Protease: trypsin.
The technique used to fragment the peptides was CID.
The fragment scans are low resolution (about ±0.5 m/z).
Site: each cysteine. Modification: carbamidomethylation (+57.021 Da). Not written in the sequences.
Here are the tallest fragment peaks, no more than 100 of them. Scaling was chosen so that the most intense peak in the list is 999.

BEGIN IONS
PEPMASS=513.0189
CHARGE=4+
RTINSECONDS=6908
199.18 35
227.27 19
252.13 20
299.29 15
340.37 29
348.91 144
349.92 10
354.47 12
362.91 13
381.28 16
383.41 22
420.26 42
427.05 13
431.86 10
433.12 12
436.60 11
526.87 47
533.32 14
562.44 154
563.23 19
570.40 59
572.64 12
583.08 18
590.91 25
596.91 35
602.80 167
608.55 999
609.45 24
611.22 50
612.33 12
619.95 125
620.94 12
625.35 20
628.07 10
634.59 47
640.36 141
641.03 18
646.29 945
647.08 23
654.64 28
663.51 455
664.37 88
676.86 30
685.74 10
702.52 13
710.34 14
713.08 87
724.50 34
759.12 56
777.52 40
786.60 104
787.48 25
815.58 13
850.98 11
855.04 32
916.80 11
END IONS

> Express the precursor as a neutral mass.
The expression (m/z − 1.00728) × 4 evaluates to 2048.046 Da.

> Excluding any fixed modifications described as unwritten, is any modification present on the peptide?
None to report.

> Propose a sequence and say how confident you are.
ILNHFVSDAFKDELAMAK
Estimated probability: 0.99

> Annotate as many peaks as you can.
420.26: y4, 777.52: y7, 526.87: y9²⁺, 562.44: y10²⁺, 619.95: y11²⁺, 663.51: y12²⁺, 713.08: y13²⁺, 786.60: y14²⁺, 855.04: y15²⁺, 608.55: y16³⁺, 646.29: y17³⁺, 724.50: b6, 759.12: b13²⁺, 199.18: a2